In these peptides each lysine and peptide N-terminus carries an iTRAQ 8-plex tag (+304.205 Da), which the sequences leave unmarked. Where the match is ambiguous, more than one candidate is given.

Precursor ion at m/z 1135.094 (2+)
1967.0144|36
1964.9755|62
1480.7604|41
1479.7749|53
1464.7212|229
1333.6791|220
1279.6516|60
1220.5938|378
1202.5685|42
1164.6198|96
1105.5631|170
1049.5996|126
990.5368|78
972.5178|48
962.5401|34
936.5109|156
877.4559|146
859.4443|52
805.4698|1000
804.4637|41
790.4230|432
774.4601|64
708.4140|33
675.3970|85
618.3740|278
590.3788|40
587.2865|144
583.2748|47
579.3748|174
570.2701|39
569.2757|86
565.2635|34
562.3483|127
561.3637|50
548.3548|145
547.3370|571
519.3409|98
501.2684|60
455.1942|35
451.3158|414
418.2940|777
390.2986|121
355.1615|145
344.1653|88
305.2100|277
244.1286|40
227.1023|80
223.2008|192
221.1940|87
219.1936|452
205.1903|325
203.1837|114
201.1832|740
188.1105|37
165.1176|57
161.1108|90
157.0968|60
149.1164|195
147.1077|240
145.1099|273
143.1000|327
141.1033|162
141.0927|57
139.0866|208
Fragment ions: {"y1": 451.32, "y2": 579.37, "y3": 708.41, "y4": 805.47, "y5": 936.51, "y6": 1049.60, "y7": 1164.62, "y8": 1279.65, "y10": 1479.77, "b1": 418.29, "b2": 547.34, "b3": 618.37, "b4": 675.40, "b5": 790.42, "b6": 877.46, "b7": 990.54, "b8": 1105.56, "b9": 1220.59, "b10": 1333.68, "b11": 1464.72, "y2-H2O": 561.36, "y2-NH3": 562.35, "b6-H2O": 859.44, "b7-H2O": 972.52, "b9-H2O": 1202.57, "a1": 390.30, "a2": 519.34, "a3": 590.38, "a7": 962.54, "int(PE)": 227.10, "int(PEQ)": 355.16, "cleaved tag": 305.21}
Hits:
1) LEAGDSIDDLMPEQK [secure]
Modifications: only the fixed ones
Chemical formula: C83[13C]14H161N23[15N]2O34S
Calculated monoisotopic mass: 2268.1769 Da
Explained intensity: 59%
Bonds covered: 14 of 14
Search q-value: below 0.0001
Protein match: creatine kinase (CKB, A0A3Q1GAZ8)
Organism: Acanthochromis polyacanthus
Neutral mass: 2268.173 Da
Stretches of unproven order: none

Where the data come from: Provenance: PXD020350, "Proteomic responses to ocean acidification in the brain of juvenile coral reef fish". The material is from Acanthochromis polyacanthus. Sample details: material: whole brain; time: juvenile, 5 weeks old; extract: protein, tryptic peptides, SCX fractionated; mixed channels: control and elevated CO2 (short-term, long-term, inter-generational) for sensitive and tolerant parental phenotypes. Digestion was done with trypsin. Run on Q Exactive HF.